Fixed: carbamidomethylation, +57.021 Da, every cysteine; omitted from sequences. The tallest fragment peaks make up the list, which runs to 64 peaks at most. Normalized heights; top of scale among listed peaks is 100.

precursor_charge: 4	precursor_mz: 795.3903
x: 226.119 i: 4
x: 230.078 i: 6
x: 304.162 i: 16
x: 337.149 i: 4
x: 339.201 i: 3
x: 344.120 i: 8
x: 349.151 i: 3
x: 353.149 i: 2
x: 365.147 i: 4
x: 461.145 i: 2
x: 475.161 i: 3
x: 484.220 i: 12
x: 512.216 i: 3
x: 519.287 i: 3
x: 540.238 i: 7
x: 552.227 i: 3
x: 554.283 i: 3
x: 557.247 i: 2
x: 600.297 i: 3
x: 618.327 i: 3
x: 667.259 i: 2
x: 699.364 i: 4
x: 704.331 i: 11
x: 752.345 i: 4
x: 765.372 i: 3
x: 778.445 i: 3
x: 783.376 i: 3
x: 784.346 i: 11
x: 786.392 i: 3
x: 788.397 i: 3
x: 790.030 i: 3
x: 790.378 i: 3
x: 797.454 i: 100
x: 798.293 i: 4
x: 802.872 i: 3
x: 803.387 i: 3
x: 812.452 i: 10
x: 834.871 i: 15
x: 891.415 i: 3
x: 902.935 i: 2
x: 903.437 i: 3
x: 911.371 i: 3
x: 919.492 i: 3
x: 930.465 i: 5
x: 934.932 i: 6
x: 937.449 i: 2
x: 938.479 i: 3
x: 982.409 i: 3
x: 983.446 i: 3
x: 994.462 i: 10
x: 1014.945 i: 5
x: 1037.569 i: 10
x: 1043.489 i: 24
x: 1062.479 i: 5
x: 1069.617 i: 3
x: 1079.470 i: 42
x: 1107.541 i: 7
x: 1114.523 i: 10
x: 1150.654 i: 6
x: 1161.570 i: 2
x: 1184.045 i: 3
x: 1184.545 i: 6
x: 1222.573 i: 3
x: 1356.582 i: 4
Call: VLEDNKLPGAICSLTCGGADIGTAM[Oxidation]AKDER
Certainty: firm, 99%
Lower-ranked matches: none in contention
Modifications: oxidation on M25
Theoretical neutral mass: 3177.5104 Da
Precursor mass error: +6.8 ppm
Backbone bonds with an ion: 15 of 29
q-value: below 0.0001
Protein: Alpha-aminoadipic semialdehyde dehydrogenase (ALDH7A1, P49419)
Protein positions: 237-266
Organism: Homo sapiens
Annotated peaks:
- 304.16: y2
- 618.33: y5
- 937.45: y8
- 994.46: y9
- 1107.54: y10
- 554.28: y10 2+
- 1222.57: y11
- 704.33: y14 2+
- 784.35: y15 2+
- 834.87: y16 2+
- 891.42: y17 2+
- 934.93: y18 2+
- 1014.95: y19 2+
- 1184.05: y23 2+
- 699.36: b6
- 812.45: b7
- 1037.57: b10
- 519.29: b10 2+
- 1150.65: b11
- 930.47: y9-CH4SO
- 752.35: y15-CH4SO 2+
- 802.87: y16-CH4SO 2+
- 902.94: y18-CH4SO 2+
- 1062.48: y20-H2O 2+
- 226.12: internal-PGA
- 339.20: internal-LPGA
- 903.44: y18-CH4SO 2+ M+1
- 1184.55: y23 2+ M+1
Probable co-eluting peptide: DNNMAPYYEALCK (2+), giving b2 230.08, b3 344.12, b4 475.16, y6 783.38, y8 1043.49, y9 1114.52

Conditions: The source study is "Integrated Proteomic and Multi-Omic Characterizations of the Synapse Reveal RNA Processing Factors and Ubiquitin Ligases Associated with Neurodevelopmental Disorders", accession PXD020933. Species in the dataset: Homo sapiens and Mus musculus. Recorded for this sample: strain: hiPSC-derived induced neurons; material: induced neurons; time: 3 weeks; extract: postsynaptic density fraction. Peptides were produced with trypsin as the protease. Spectra were recorded on Q Exactive using HCD fragmentation.